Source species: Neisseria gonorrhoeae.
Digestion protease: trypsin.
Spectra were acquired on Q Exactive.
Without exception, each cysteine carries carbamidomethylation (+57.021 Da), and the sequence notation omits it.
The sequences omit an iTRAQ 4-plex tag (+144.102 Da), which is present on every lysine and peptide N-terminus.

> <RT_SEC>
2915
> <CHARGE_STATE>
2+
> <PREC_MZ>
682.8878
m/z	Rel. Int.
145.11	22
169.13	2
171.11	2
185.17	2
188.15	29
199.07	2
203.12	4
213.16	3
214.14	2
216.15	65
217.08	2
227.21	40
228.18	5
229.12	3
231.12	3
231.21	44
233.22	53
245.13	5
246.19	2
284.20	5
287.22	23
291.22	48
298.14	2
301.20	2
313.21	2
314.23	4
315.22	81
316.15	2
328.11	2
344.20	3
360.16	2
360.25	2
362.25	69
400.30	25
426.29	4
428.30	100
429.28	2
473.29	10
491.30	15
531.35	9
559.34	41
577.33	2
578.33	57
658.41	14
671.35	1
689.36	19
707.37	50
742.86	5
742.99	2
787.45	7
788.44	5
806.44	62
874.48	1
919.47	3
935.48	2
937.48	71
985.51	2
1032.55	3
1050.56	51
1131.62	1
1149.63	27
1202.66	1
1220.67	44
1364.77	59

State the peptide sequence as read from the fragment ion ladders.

The precursor has m/z 682.8878 and charge 2+, which gives a neutral mass of 1363.761 Da.

Start at 19.018 (water plus a proton) and follow the y series from the C-terminus:
y1 291.22: +272.20 = K(+144.10)
y2 362.25: +71.03 = A
y3 491.30: +129.05 = E
y4 578.33: +87.03 = S
y5 707.37: +129.04 = E
y6 806.44: +99.07 = V
y7 937.48: +131.04 = M
y8 1050.56: +113.08 = L/I
y9 1149.63: +99.07 = V
Remainder from the last y ion to MH+: 215.14 = A with the terminal +144.10

With a proton (1.007) as the starting point, the b ladder from the N-terminus reads:
b1 216.15: +215.14 = A with the terminal +144.10
b2 315.22: +99.07 = V
b3 428.30: +113.08 = L/I
b4 559.34: +131.04 = M
b5 658.41: +99.07 = V
b6 787.45: +129.04 = E
b7 874.48: +87.03 = S
Final b -> MH+ less water: 472.28 = a stretch that the mass alone does not identify

AVLMVESEAK, calculated mass 1363.762 Da, is the peptide that was matched. These steps cannot tell L from I.

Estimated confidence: 0.99
Peak identities: 145.11 whole tag | 185.17 VL-CO internal | 188.15 a1 | 199.07 ES-H2O internal | 203.12 MV-CO internal | 213.16 VL internal | 216.15 b1 | 217.08 ES internal | 229.12 VE internal | 231.12 MV internal | 245.13 LM internal | 287.22 a2 | 291.22 y1 | 298.14 VES-H2O internal | 315.22 b2 | 316.15 VES internal | 344.20 VLM internal | 360.16 MVE internal | 362.25 y2 | 400.30 a3 | 428.30 b3 | 473.29 y3-H2O | 491.30 y3 | 531.35 a4 | 559.34 b4 | 578.33 y4 | 658.41 b5 | 689.36 y5-H2O | 707.37 y5 | 787.45 b6 | 806.44 y6 | 874.48 b7 | 919.47 y7-H2O | 937.48 y7 | 985.51 b8-H2O | 1032.55 y8-H2O | 1050.56 y8 | 1131.62 y9-H2O | 1149.63 y9 | 1364.77 precursor